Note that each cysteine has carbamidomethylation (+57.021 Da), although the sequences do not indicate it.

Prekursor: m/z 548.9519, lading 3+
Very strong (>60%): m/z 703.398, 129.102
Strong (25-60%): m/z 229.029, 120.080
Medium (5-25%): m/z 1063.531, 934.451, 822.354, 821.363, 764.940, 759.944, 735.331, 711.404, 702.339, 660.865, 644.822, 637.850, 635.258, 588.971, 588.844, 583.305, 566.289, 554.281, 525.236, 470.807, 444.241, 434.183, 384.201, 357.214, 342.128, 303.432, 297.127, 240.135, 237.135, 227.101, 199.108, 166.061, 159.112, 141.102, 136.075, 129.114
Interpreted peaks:
y2+	297.127
y3+	434.183
y5+	635.258
y7+	821.363
y8+	934.451
y11++	644.822
y12++	702.339
b3+	357.214
b5+	583.305
b6+	711.404
b5-NH3+	566.289
int DPE	342.128
imm. F	120.080
Assignment: KIDPEKLSVNSHFM
Reliability: near certain
Mods: none
Theoretical neutral mass: 1643.8341 Da
Backbone bonds with an ion: 8 of 13
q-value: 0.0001
Source protein: Acyl carrier protein, mitochondrial (NDUFAB1, O14561)
Protein positions: 92-105

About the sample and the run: The biological material was derived from Homo sapiens. Sample conditions: material: frontal cortex; clinical group: Alzheimer's disease. Digestion of the proteins employed Lys-N. Spectra were acquired by HCD fragmentation; the instrument was Orbitrap Eclipse.